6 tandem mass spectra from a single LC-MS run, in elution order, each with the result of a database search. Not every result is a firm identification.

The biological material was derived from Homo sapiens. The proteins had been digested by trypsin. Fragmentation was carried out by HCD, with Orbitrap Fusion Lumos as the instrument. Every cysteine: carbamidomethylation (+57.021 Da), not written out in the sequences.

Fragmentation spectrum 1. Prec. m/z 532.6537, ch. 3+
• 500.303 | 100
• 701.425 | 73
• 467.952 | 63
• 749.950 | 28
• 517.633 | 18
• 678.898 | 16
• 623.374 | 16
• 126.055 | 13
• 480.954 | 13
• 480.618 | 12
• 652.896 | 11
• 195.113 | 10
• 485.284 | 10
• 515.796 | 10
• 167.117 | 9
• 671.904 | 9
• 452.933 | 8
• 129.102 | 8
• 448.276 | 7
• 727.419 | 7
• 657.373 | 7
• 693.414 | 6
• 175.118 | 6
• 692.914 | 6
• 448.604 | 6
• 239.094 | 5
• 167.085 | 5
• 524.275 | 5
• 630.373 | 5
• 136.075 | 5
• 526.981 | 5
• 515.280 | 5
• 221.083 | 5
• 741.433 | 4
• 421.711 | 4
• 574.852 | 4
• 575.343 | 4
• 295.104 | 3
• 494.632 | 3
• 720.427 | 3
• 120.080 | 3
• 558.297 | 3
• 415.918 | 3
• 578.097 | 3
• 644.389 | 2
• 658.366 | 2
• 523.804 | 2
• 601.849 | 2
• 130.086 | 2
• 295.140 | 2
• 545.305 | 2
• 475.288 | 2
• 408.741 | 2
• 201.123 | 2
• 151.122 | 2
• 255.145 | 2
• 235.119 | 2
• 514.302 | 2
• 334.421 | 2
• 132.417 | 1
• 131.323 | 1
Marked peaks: no ion series assigned
ID: no confident match

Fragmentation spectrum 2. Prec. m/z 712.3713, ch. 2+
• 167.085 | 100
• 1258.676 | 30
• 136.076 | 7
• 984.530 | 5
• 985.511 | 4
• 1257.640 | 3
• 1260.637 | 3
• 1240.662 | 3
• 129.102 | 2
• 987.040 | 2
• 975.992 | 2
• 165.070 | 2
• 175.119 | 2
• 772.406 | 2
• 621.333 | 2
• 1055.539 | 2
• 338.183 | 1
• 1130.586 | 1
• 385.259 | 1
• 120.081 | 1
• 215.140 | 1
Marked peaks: no ion series assigned
ID: not identified

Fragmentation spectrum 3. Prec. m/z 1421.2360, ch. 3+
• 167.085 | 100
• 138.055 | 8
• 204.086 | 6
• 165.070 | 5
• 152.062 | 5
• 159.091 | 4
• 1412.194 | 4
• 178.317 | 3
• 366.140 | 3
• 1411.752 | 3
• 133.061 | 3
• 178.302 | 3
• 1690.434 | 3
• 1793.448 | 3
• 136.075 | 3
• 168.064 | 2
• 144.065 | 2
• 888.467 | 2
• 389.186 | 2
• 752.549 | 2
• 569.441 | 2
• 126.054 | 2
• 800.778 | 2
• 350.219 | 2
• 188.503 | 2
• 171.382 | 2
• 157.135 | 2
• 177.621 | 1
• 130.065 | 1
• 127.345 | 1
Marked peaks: no ion series assigned
ID: not identified

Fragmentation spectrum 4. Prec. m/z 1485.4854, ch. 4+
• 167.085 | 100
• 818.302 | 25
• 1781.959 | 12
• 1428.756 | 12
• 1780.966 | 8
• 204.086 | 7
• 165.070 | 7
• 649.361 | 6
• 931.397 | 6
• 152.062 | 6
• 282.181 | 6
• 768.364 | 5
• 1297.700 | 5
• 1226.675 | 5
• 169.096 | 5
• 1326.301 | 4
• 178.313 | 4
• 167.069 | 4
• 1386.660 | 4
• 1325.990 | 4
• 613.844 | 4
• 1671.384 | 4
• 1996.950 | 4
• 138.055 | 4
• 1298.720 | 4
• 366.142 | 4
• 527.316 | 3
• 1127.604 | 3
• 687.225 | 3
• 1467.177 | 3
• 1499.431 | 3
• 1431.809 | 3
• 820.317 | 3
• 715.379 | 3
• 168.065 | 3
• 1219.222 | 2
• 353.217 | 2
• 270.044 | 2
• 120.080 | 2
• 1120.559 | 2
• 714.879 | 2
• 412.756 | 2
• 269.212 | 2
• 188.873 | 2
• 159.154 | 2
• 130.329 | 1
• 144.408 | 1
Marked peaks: no ion series assigned
ID: unknown

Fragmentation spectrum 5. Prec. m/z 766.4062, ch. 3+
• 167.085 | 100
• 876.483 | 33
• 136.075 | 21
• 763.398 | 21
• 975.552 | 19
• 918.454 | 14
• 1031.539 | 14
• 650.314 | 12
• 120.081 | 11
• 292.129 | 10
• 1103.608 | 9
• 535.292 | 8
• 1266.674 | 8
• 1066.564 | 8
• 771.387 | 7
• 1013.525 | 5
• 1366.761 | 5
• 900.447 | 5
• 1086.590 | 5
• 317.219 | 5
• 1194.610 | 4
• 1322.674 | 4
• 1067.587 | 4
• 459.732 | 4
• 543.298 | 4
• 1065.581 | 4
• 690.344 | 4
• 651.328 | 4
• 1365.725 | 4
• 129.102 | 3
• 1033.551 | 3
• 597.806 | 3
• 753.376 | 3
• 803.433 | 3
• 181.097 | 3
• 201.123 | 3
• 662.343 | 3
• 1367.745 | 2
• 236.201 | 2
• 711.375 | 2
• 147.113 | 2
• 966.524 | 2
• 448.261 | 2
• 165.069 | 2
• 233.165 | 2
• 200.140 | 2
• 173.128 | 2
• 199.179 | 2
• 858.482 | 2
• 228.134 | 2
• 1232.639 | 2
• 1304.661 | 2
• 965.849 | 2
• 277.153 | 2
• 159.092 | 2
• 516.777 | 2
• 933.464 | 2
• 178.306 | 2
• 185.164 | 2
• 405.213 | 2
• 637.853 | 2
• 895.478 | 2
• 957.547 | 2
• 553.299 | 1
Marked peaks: 147.113 [y1 +K], 317.219 [y3 +GL], 448.261 [y4 +M], 535.292 [y5 +S], 650.314 [y6 +D], 763.398 [y7 +I], 876.483 [y8 +L], 975.552 [y9 +V], 1103.608 [y10 +Q], 1266.674 [y11 +Y], 771.387 [b7], 918.454 [b8 +F], 459.732 [b8++], 1031.539 [b9 +L], 1194.610 [b10 +Y], 597.806 [b10++], 1322.674 [b11 +Q], 711.375 [b12++ +V], 129.102 [y1-H2O], 858.482 [y8-H2O], 957.547 [y9-H2O], 1086.590 [y10-NH3], 543.298 [y10-H2O++], 553.299 [b5-H2O], 277.153 [b5-H2O++], 753.376 [b7-H2O], 900.447 [b8-H2O], 1013.525 [b9-H2O], 1304.661 [b11-H2O], 201.123 [a2], 200.140 [internal QV-CO], 228.134 [internal QV], 292.129 [internal YQ], 405.213 [internal LYQ], 120.081 [imm F], 136.075 [imm Y]
ID: EVKDVAEFLYQVLIDSMGLK
Certainty: 0.99
PTMs: none
Elemental formula: C105H169N23O32S
Monoisotopic mass: 2296.2025 Da
Share of listed intensity explained: 60%
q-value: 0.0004
Source protein: Signal recognition particle receptor subunit beta (SRPRB, Q9Y5M8)

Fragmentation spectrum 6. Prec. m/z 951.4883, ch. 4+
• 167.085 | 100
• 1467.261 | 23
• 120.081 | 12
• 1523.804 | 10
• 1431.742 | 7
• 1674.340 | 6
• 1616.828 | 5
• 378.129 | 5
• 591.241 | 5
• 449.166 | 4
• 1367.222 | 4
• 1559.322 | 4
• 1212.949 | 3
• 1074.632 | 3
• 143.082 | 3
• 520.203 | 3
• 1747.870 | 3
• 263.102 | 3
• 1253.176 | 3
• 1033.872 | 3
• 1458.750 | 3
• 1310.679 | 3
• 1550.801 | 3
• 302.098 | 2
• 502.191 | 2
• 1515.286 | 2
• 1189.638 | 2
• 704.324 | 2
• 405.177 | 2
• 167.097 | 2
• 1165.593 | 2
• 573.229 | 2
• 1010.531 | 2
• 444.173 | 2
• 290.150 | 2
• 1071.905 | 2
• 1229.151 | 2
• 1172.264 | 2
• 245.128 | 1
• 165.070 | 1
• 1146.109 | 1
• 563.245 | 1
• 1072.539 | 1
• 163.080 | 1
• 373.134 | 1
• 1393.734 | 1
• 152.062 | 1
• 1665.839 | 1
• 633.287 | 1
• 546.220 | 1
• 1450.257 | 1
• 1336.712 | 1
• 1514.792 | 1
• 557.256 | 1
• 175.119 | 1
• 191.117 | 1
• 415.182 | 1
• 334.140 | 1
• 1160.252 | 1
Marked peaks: no ion series assigned
ID: unidentified